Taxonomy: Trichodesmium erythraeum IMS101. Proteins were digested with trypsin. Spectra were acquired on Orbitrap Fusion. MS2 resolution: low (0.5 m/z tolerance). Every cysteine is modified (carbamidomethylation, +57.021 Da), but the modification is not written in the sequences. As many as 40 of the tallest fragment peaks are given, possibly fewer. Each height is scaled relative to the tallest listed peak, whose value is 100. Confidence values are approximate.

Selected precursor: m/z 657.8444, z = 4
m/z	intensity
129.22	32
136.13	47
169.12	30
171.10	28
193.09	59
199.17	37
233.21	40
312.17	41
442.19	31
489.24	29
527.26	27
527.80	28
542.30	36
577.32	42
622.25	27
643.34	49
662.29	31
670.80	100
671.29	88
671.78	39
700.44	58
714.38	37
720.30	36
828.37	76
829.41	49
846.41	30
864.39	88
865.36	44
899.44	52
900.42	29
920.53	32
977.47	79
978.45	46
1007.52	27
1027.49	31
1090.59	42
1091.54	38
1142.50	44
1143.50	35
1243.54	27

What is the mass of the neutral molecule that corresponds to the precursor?
Evaluating 4 × (m/z − 1.00728) gives 2627.348 Da.

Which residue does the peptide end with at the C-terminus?
Arginine, symbol R.

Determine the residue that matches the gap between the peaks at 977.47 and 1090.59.
The spacing comes out at 113.12. That corresponds to leucine or isoleucine (L/I), residue mass 113.08.

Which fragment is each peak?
{"312.17": "y2", "542.30": "y4", "643.34": "y5", "714.38": "y6", "828.37": "y7", "899.44": "y8", "1027.49": "y9", "1142.50": "y10", "1243.54": "y11", "622.25": "y11++", "670.80": "y12++", "720.30": "y13++", "864.39": "b8", "977.47": "b9", "489.24": "b9++", "1090.59": "b10", "846.41": "b8-H2O", "829.41": "y7 M+1", "865.36": "b8 M+1", "900.42": "y8 M+1", "978.45": "b9 M+1", "1143.50": "y10 M+1"}

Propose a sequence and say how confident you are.
1) SPHVNISELLVVPTDQANATMVHR (99%)

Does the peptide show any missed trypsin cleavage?
Zero.

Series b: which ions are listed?
b8, b9 and b10.

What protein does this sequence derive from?
Short-chain dehydrogenase/reductase SDR (Tery_0205, Q119Y0), residues 232 to 255.

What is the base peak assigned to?
m/z 670.80 is y12++: the last 12 residues (PTDQANATMVHR), charge 2+.